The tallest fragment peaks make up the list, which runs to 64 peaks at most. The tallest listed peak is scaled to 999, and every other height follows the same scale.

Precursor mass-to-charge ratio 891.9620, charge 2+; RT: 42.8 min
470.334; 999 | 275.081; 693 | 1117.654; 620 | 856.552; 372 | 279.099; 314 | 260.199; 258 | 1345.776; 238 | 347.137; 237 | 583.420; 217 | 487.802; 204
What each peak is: y2 at 260.199, y4 at 470.334, y5 at 583.420, y8 at 856.552, y10 at 1117.654, y12 at 1345.776, b2 at 275.081, internal YD at 279.099
Interpretation: NC[Carbamidomethyl]YDLNFSSVLPIIK - 99%
Molecular formula: C81H127N19O24S | Mass error: +4.1 ppm | Matched intensity: 89% | Backbone bonds with an ion: 7 of 14

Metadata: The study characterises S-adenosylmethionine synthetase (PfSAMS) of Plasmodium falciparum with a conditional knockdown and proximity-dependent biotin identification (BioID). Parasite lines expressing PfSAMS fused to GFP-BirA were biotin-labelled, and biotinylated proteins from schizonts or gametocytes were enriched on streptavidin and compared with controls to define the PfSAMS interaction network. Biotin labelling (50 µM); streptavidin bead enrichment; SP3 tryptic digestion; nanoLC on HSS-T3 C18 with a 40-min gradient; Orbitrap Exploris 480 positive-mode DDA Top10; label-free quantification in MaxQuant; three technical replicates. Sample details: organism: Plasmodium falciparum; strain: NF54; extract: streptavidin pull-down of biotinylated proteins; method: nanoLC-MS/MS Orbitrap Exploris 480 DDA positive mode. The digestion used trypsin. Peptide fragmentation: HCD.